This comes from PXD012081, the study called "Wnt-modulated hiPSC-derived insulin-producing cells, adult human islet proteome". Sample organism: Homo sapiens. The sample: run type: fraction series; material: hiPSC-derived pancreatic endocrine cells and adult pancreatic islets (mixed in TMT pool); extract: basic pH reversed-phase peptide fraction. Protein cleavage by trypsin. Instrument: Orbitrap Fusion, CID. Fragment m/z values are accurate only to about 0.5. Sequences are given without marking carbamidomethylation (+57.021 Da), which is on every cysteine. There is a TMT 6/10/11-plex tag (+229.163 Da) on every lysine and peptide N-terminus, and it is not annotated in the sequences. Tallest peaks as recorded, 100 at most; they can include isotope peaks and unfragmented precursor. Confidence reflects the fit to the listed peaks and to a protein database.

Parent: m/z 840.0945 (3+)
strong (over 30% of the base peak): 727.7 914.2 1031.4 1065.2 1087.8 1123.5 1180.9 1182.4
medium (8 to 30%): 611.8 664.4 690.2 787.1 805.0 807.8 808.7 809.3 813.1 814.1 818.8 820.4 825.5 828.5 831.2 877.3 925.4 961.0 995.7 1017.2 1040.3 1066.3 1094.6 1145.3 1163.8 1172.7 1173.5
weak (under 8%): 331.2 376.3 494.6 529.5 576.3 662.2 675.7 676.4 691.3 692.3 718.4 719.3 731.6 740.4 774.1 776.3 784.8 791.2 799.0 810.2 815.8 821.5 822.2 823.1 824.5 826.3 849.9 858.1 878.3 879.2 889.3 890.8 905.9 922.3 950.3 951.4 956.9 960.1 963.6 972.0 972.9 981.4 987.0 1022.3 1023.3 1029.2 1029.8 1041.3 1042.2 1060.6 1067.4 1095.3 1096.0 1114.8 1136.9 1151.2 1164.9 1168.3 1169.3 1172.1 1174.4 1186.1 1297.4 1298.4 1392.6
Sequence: TMNNFLDREQYGQYALAVR (prob. 99%)
Modifications: only the fixed ones
Molecular formula: C108[13C]4H173N30[15N]O33S
Intensity explained: 44%
Bonds covered: 16 of 18
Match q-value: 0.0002
Protein's organism: Homo sapiens
Peak labels: 692.3 (y6), 820.4 (y7 +Q), 877.3 (y8 +G), 1040.3 (y9 +Y), 1168.3 (y10 +Q), 1297.4 (y11 +E), 727.7 (y12²⁺ +R), 784.8 (y13²⁺ +D), 972.0 (y16²⁺ +NFL), 1094.6 (y18²⁺ +MN), 331.2 (b1 +T), 690.2 (b4 +MNN), 950.3 (b6 +FL), 1065.2 (b7 +D), 675.7 (b9²⁺ +RE), 849.9 (b12²⁺ +QYG), 914.2 (b13²⁺ +Q), 995.7 (b14²⁺ +Y), 1031.4 (b15²⁺ +A), 1087.8 (b16²⁺ +L), 1123.5 (b17²⁺ +A), 1172.7 (b18²⁺ +V), 809.3 (a5), 1163.8 (b18-H2O²⁺ or b18-NH3²⁺), 691.3 (b4 isotope), 878.3 (y8 isotope), 951.4 (b6 isotope), 1041.3 (y9 isotope), 1066.3 (b7 isotope), 1169.3 (y10 isotope)